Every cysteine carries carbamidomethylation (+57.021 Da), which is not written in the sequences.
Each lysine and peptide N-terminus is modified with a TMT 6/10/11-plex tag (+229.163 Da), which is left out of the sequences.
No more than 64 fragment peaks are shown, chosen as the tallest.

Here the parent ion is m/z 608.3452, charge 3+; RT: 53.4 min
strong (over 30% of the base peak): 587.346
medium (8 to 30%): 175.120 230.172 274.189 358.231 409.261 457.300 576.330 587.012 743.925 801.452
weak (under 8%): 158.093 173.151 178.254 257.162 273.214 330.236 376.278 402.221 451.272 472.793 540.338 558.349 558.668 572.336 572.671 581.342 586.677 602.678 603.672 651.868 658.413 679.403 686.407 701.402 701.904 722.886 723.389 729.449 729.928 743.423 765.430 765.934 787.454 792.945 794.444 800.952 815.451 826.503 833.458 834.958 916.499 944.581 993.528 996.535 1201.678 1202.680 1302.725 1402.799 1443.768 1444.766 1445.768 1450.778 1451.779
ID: QVTQETM[Oxidation]KEVR
Assignment confidence: 0.99
Modified residues: oxidation on M7 | Calculated mass: 1822.0024 Da | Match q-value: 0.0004 | Source protein: Tryptophan--tRNA ligase (Dhaf_3426, B8FPL2) | Protein's organism: Desulfitobacterium hafniense
Fragment annotation:
y1-NH3 158.093
y1 175.120
tag ion 230.172
y2-NH3 257.162
y2 274.189
a1 330.236
b1 358.231
b2 457.300
b3-H2O 540.338
b3 558.349
p-CH4SO^3+ 587.012
a4 658.413
b4 686.407
a5 787.454
b5 815.451
b6 916.499
y6-CH4SO 944.581
y8-CH4SO 1201.678
y8-CH4SO M+1 1202.680
y9-CH4SO 1302.725

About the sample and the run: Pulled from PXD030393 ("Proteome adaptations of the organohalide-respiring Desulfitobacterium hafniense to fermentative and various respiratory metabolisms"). The biological material was derived from Desulfitobacterium hafniense DCB-2. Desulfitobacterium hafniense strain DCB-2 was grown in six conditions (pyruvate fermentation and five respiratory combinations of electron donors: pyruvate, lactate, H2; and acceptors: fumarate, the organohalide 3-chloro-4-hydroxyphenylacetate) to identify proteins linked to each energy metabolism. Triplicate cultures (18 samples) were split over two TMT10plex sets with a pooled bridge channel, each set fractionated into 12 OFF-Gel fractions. The sample: strain: DCB-2; material: cells; extract: OFF-Gel peptide fraction; fraction: 07. The protein sample was treated with trypsin for digestion. The instrument was Orbitrap Fusion Lumos, and the fragmentation method was HCD.